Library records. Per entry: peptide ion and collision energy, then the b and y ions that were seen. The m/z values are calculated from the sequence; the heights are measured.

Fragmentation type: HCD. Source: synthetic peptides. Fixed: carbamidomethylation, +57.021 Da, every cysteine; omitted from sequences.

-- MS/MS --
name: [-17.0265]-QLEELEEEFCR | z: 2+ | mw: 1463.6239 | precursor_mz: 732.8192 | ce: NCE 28
| mz | I(rel) (%) | Ion |
| ---: | ---: | ---: |
| 175.119 | 13 | y1 |
| 225.123 | 20 | b2 |
| 335.150 | 20 | y2 |
| 354.166 | 47 | b3 |
| 482.218 | 33 | y3 |
| 483.209 | 70 | b4 |
| 491.719 | 2 | y7++ |
| 556.240 | 1 | y8++ |
| 596.293 | 18 | b5 |
| 611.261 | 37 | y4 |
| 725.335 | 7 | b6 |
| 740.303 | 72 | y5 |
| 854.378 | 1 | b7 |
| 869.346 | 100 | y6 |
| 982.430 | 46 | y7 |
| 983.420 | 17 | b8 |
| 1111.472 | 12 | y8 |

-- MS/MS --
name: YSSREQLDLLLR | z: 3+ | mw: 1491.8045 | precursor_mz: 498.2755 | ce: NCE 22
| mz | I(rel) (%) | Ion |
| ---: | ---: | ---: |
| 175.119 | 3 | y1 |
| 251.103 | 23 | b2 |
| 257.689 | 4 | y4++ |
| 288.203 | 12 | y2 |
| 315.203 | 3 | y5++ |
| 371.745 | 4 | y6++ |
| 376.172 | 15 | b6++ |
| 401.287 | 25 | y3 |
| 432.714 | 13 | b7++ |
| 490.228 | 32 | b8++ |
| 494.236 | 1 | b4 |
| 514.371 | 26 | y4 |
| 546.770 | 7 | b9++ |
| 578.346 | 3 | y9++ |
| 603.312 | 2 | b10++ |
| 621.862 | 90 | y10++ |
| 623.278 | 2 | b5 |
| 629.398 | 38 | y5 |
| 665.378 | 100 | y11++ |
| 742.482 | 7 | y6 |
| 751.337 | 9 | b6 |
| 864.421 | 2 | b7 |
| 979.448 | 4 | b8 |
| 1092.532 | 1 | b9 |

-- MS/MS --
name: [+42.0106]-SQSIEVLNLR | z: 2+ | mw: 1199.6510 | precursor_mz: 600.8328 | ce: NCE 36
| mz | I(rel) (%) | Ion |
| ---: | ---: | ---: |
| 175.119 | 13 | y1 |
| 258.108 | 8 | b2 |
| 288.203 | 7 | y2 |
| 345.140 | 18 | b3 |
| 402.246 | 18 | y3 |
| 458.225 | 6 | b4 |
| 515.330 | 28 | y4 |
| 587.267 | 4 | b5 |
| 614.398 | 33 | y5 |
| 686.336 | 1 | b6 |
| 743.441 | 100 | y6 |
| 856.525 | 26 | y7 |
| 943.557 | 37 | y8 |

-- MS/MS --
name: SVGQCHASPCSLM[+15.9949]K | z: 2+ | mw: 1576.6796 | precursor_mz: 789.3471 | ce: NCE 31
| mz | I(rel) (%) | Ion |
| ---: | ---: | ---: |
| 147.113 | 21 | y1 |
| 187.108 | 38 | b2 |
| 294.148 | 58 | y2 |
| 372.188 | 8 | b4 |
| 407.232 | 21 | y3 |
| 494.264 | 12 | y4 |
| 523.742 | 4 | y9++ |
| 532.218 | 17 | b5 |
| 586.235 | 8 | b11++ |
| 603.757 | 8 | y10++ |
| 642.777 | 8 | b12++ |
| 669.277 | 46 | b6 |
| 696.297 | 100 | y12++ |
| 740.314 | 67 | b7 |
| 751.348 | 75 | y6 |
| 827.346 | 92 | b8 |
| 838.380 | 58 | y7 |
| 909.417 | 50 | y8 |
| 1046.476 | 42 | y9 |
| 1084.430 | 8 | b10 |
| 1171.462 | 8 | b11 |
| 1206.506 | 25 | y10 |
| 1284.546 | 29 | b12 |
| 1391.586 | 8 | y12 |

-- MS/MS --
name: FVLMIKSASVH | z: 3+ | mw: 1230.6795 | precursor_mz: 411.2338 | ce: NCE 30
| mz | I(rel) (%) | Ion |
| ---: | ---: | ---: |
| 156.077 | 100 | y1 |
| 247.144 | 24 | b2 |
| 255.145 | 10 | y2 |
| 314.674 | 12 | y6++ |
| 342.177 | 11 | y3 |
| 360.228 | 8 | b3 |
| 371.216 | 16 | y7++ |
| 413.214 | 13 | y4 |
| 436.737 | 30 | y8++ |
| 491.269 | 4 | b4 |
| 493.279 | 54 | y9++ |
| 500.246 | 45 | y5 |
| 542.813 | 11 | y10++ |
| 604.353 | 3 | b5 |
| 628.341 | 50 | y6 |
| 741.425 | 35 | y7 |
| 872.466 | 15 | y8 |

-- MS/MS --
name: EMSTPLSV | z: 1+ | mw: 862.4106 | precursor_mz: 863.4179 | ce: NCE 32
| mz | I(rel) (%) | Ion |
| ---: | ---: | ---: |
| 205.118 | 11 | y2 |
| 318.202 | 5 | y3 |
| 348.122 | 31 | b3 |
| 415.255 | 100 | y4 |
| 449.170 | 21 | b4 |
| 516.303 | 16 | y5 |
| 546.223 | 6 | b5 |
| 659.307 | 5 | b6 |
| 746.339 | 3 | b7 |

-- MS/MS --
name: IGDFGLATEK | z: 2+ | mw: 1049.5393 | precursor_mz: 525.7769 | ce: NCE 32
| mz | I(rel) (%) | Ion |
| ---: | ---: | ---: |
| 147.113 | 42 | y1 |
| 171.113 | 68 | b2 |
| 276.155 | 6 | y2 |
| 286.140 | 100 | b3 |
| 377.203 | 6 | y3 |
| 433.208 | 6 | b4 |
| 490.230 | 19 | b5 |
| 618.346 | 10 | y6 |
| 765.414 | 10 | y7 |
| 880.441 | 6 | y8 |
| 937.463 | 45 | y9 |

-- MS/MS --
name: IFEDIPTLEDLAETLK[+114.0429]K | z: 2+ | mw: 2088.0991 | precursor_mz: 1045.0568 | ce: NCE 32
| mz | I(rel) (%) | Ion |
| ---: | ---: | ---: |
| 261.160 | 28 | b2 |
| 389.251 | 8 | y2 |
| 390.202 | 7 | b3 |
| 502.335 | 6 | y3 |
| 505.229 | 56 | b4 |
| 603.382 | 12 | y4 |
| 618.313 | 5 | b5 |
| 732.425 | 9 | y5 |
| 736.404 | 17 | y12++ |
| 803.462 | 11 | y6 |
| 916.546 | 10 | y7 |
| 1031.573 | 9 | y8 |
| 1160.616 | 14 | y9 |
| 1273.700 | 7 | y10 |
| 1374.747 | 7 | y11 |
| 1471.800 | 100 | y12 |
| 1584.884 | 3 | y13 |
| 1699.911 | 3 | y14 |

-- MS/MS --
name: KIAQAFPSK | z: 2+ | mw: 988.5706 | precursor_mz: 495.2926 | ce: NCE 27
| mz | I(rel) (%) | Ion |
| ---: | ---: | ---: |
| 147.113 | 17 | y1 |
| 234.145 | 8 | y2 |
| 242.186 | 17 | b2 |
| 331.198 | 67 | y3 |
| 478.266 | 17 | y4 |
| 549.303 | 17 | y5 |
| 659.388 | 25 | b6 |
| 677.362 | 8 | y6 |
| 748.399 | 100 | y7 |
| 843.472 | 8 | b8 |
| 861.483 | 50 | y8 |

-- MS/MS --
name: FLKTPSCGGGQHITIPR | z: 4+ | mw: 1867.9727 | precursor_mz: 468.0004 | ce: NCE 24
| mz | I(rel) (%) | Ion |
| ---: | ---: | ---: |
| 175.119 | 2 | y1 |
| 246.154 | 1 | y6+++ |
| 261.160 | 11 | b2 |
| 272.172 | 5 | y2 |
| 294.181 | 3 | b5++ |
| 300.197 | 1 | y5++ |
| 337.697 | 6 | b6++ |
| 345.861 | 4 | y10+++ |
| 368.727 | 3 | y6++ |
| 385.256 | 2 | y3 |
| 389.255 | 2 | b3 |
| 399.205 | 10 | y11+++ |
| 417.713 | 4 | b7++ |
| 424.205 | 5 | b12+++ |
| 460.566 | 8 | y13+++ |
| 461.899 | 24 | b13+++ |
| 486.303 | 20 | y4 |
| 489.778 | 10 | y9++ |
| 494.249 | 7 | y14+++ |
| 518.288 | 57 | y10++ |
| 533.277 | 1 | b15+++ |
| 536.947 | 100 | y15+++ |
| 574.642 | 35 | y16+++ |
| 598.304 | 28 | y11++ |
| 599.388 | 5 | y5 |
| 635.803 | 4 | b12++ |
| 641.820 | 5 | y12++ |
| 674.387 | 4 | b6 |
| 690.346 | 28 | y13++ |
| 736.446 | 1 | y6 |
| 740.870 | 14 | y14++ |
| 834.418 | 2 | b7 |

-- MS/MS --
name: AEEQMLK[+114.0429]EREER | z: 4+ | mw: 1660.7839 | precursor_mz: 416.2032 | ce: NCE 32
| mz | I(rel) (%) | Ion |
| ---: | ---: | ---: |
| 175.119 | 27 | y1 |
| 201.087 | 28 | b2 |
| 295.156 | 8 | y4++ |
| 304.162 | 31 | y2 |
| 330.130 | 9 | b3 |
| 358.528 | 1 | y7+++ |
| 359.678 | 31 | y5++ |
| 433.204 | 6 | y3 |
| 458.188 | 9 | b4 |
| 472.729 | 4 | b7++ |
| 480.746 | 100 | y6++ |
| 537.289 | 100 | y7++ |
| 589.229 | 3 | b5 |
| 589.305 | 3 | y4 |
| 602.809 | 88 | y8++ |
| 615.301 | 1 | b9++ |
| 666.838 | 25 | y9++ |
| 702.313 | 2 | b6 |
| 731.359 | 4 | y10++ |